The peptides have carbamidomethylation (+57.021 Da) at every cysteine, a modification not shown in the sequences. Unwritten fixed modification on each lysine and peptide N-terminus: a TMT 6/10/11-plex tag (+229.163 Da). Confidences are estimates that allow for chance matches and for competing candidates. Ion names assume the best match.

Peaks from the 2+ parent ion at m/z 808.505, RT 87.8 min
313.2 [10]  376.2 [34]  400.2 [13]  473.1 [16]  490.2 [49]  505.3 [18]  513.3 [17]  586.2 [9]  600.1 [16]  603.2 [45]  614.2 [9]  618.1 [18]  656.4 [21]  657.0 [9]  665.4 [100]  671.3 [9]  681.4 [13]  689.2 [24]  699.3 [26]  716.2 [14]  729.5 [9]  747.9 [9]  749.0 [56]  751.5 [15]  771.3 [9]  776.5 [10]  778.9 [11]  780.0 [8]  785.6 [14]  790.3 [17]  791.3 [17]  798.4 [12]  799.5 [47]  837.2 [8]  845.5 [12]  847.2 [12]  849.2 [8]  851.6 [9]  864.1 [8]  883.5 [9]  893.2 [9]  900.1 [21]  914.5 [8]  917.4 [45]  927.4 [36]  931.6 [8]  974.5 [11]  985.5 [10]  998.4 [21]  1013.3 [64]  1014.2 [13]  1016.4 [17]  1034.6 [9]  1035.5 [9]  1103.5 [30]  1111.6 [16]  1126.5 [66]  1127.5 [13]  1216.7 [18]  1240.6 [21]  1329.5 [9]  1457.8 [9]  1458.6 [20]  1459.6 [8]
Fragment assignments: 376.2 is y1, 400.2 is b2, 505.3 is y2, 513.3 is b3, 618.1 is y3, 665.4 is y10++, 671.3 is y4-H2O, 681.4 is b5-H2O, 689.2 is y4, 699.3 is b5, 798.4 is b6, 799.5 is p-H2O++, 917.4 is y6, 927.4 is b7, 998.4 is b8, 1016.4 is y7, 1103.5 is y8, 1111.6 is b9, 1216.7 is y9, 1240.6 is b10
Interpretation: GLLSVVEAIEK (prob. 99%)
Formula: C68[13C]8H132N14[15N]2O21
Calculated mass: 1614.9962 Da
Intensity explained: 42%
Backbone bonds with an ion: 10 of 10
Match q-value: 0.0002
Neutral mass: 1614.995 Da

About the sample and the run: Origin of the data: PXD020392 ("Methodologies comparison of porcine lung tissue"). Material from Sus scrofa domesticus was analysed. Conditions of this sample: material: lung tissue; tmt mix: control and hydrogen sulfide inhalation lung samples; fraction: fraction 4. The enzyme used for digestion was trypsin. MS/MS on Orbitrap Fusion Lumos, fragmentation by CID. The fragment scans are low resolution (about ±0.5 m/z).